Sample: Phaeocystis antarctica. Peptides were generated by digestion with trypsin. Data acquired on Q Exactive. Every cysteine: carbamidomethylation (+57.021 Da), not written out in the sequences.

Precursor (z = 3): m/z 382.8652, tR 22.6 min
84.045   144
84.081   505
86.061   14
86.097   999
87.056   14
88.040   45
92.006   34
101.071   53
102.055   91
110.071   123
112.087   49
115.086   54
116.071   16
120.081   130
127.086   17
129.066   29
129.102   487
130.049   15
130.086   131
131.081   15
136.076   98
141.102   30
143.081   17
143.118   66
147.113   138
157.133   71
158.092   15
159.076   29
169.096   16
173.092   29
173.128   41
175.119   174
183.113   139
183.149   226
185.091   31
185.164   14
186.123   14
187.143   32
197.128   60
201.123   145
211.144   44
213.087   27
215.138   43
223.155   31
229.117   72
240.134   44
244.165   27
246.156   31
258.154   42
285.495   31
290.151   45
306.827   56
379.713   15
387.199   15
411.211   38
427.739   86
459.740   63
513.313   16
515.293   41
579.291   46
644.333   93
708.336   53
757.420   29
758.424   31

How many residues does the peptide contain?
The peptide is 9 residues long.

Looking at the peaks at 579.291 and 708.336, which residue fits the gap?
They sit 129.045 apart, and that matches glutamate (E) (residue mass 129.043).

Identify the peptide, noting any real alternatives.
1. LDPIEKEM(+15.99)R (98%)

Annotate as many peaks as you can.
84.045 = imm E-H2O | 84.081 = imm K-NH3 | 86.097 = imm L/I | 88.040 = imm D | 102.055 = imm E | 112.087 = imm R-NH3 | 158.092 = y1-NH3 | 175.119 = y1 | 201.123 = a2 | 229.117 = b2 | 258.154 = y2-CH4SO | 290.151 = y4++ | 306.827 = y7+++ | 387.199 = y3-CH4SO | 411.211 = y6++ | 427.739 = y7-CH4SO++ | 459.740 = y7++ | 515.293 = y4-CH4SO | 579.291 = y4 | 644.333 = y5-CH4SO | 708.336 = y5 | 757.420 = y6-CH4SO